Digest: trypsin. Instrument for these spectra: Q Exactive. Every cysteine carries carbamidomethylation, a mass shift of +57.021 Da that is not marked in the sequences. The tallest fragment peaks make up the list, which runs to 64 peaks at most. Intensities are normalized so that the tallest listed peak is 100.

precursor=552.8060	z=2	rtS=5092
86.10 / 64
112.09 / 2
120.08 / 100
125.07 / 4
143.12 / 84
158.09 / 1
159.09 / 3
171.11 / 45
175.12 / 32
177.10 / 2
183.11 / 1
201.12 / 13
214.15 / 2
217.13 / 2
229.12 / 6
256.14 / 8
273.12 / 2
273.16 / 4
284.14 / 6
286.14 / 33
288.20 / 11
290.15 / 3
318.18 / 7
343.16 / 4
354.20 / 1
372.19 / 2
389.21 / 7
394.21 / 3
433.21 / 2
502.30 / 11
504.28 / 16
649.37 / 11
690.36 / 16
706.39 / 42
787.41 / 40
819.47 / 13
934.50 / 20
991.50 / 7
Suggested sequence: GIDLGFIVDR (99%)
Modifications: none | Calculated mass: 1103.5975 Da | Precursor error: -0.1 ppm | Intensity explained: 79% | Cleavages seen: 8 of 9 | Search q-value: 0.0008 | Observed mass: 1103.597 Da | Stretches of unproven order: G1-I2
Fragment matches: 86.10 Imm-L/I, 112.09 Imm-R-17, 120.08 Imm-F, 143.12 a(2), 158.09 y(1)-17, 171.11 b(2), 175.12 y(1), 201.12 int(ID-28), 229.12 int(ID), 273.12 y(2)-17, 286.14 b(3), 290.15 y(2), 318.18 int(LGF), 372.19 y(3)-17, 389.21 y(3), 433.21 int(DLGF), 502.30 y(4), 649.37 y(5), 706.39 y(6), 819.47 y(7), 934.50 y(8)